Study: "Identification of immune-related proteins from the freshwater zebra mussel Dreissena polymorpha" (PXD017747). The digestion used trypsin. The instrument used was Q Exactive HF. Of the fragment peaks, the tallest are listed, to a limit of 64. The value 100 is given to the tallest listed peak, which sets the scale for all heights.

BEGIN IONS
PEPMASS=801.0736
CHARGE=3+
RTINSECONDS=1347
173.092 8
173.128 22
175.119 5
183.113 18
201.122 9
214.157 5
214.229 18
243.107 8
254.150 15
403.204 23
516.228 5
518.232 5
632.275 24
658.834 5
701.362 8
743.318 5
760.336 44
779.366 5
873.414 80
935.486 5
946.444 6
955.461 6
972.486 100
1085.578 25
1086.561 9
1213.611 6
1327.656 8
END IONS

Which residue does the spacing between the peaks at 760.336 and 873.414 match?
A difference of 113.078 is observed; it matches leucine or isoleucine (L/I), residue mass 113.084.

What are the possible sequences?
- VTAEDKGTGSKNQIVIQNDNNR - confident, 99%

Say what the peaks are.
{"173.09": "internal TA", "173.13": "a2", "175.12": "y1", "183.11": "b2-18", "201.12": "b2", "243.11": "internal NQ", "254.15": "b3-18", "403.20": "y3", "516.23": "b5", "518.23": "y4", "632.28": "y5", "658.83": "b13^2+", "743.32": "y6-17", "760.34": "y6", "873.41": "y7", "946.44": "b10", "955.46": "y8-17", "972.49": "y8", "1085.58": "y9", "1213.61": "y10", "1327.66": "y11"}

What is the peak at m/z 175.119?
The signal at m/z 175.119 is annotated y1: the last residue (R), charge 1+.

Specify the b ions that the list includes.
b2, b5, b10 and b13.

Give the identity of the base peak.
m/z: 972.486 | Ion: y8 | Description: the last 8 residues (VIQNDNNR), charge 1+